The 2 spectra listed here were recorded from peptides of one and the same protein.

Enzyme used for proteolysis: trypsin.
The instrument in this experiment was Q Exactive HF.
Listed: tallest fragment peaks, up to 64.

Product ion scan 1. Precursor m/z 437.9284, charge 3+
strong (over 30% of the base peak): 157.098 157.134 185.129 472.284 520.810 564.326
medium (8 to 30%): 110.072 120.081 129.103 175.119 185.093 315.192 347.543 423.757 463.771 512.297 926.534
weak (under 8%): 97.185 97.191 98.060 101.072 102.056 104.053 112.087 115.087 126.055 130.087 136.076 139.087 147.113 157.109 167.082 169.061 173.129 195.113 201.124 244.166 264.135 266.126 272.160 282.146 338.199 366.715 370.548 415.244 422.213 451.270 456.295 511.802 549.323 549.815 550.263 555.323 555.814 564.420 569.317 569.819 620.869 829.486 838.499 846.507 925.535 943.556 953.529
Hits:
  ALSPPPHRPAIR: very strong
Interpreted peaks: imm. H (110.072), imm. R-NH3 (112.087), internal-SP-CO (157.098), y(1)-H2O (157.109), a(2) (157.134), internal-SP-H2O (167.082), internal-LS-CO (173.129), y(1) (175.119), internal-SP (185.093), b(2) (185.129), internal-PP (195.113), internal-LS (201.124), a(3) (244.166), internal-SPP-H2O (264.135), b(3) (272.160), internal-SPP (282.146), y(9)+++ (347.543), y(6)-NH3++ (366.715), y(7)-NH3++ (415.244), y(7)++ (423.757), y(4) (456.295), y(8)-NH3++ (463.771), y(8)++ (472.284), y(9)-NH3++ (512.297), y(9)++ (520.810), y(10)-H2O++ (555.323), y(10)-NH3++ (555.814), y(10)++ (564.326), y(11)++ (620.869), y(7)-NH3 (829.486), y(7) (846.507), a(9) (925.535), y(8)-NH3 (926.534), y(8) (943.556), b(9) (953.529)

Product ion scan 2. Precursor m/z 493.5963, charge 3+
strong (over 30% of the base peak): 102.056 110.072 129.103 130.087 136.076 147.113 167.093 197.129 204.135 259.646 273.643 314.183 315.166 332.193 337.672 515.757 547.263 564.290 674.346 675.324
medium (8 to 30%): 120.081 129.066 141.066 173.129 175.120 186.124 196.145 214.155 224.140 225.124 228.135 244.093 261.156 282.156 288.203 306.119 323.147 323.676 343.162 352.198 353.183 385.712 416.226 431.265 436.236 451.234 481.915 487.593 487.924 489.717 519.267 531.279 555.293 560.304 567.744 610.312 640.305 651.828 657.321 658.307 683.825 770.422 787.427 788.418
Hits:
  QLQH[Carbamidomethyl]QLNEVQGK: strong
Interpreted peaks: imm. E (102.056), imm. H (110.072), y(1)-H2O (129.103), y(1)-NH3 (130.087), y(1) (147.113), y(2)-H2O (186.124), y(2) (204.135), a(2) (214.155), b(2)-H2O (224.140), b(2)-NH3 (225.124), internal-LN (228.135), internal-NE (244.093), b(4)-H2O++ (273.643), y(3)-H2O (314.183), y(3)-NH3 (315.166), internal-QH[Carbamidomethyl] (323.147), y(3) (332.193), y(6)++ (337.672), internal-NEV (343.162), b(3)-H2O (352.198), b(3)-NH3 (353.183), y(7)-NH3++ (385.712), y(4) (431.265), b(7)-H2O++ (451.234), parent-H2O+++ (487.593), parent-NH3+++ (487.924), b(8)-H2O++ (515.757), b(4)-NH3 (547.263), y(9)++ (555.293), y(5) (560.304), b(4) (564.290), y(10)-H2O++ (610.312), y(6)-NH3 (657.321), y(6) (674.346), b(5)-NH3 (675.324), y(7) (787.427)

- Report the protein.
  Myosin heavy chain isoform L (Mhc, A0A1B1NJ80, Locusta migratoria).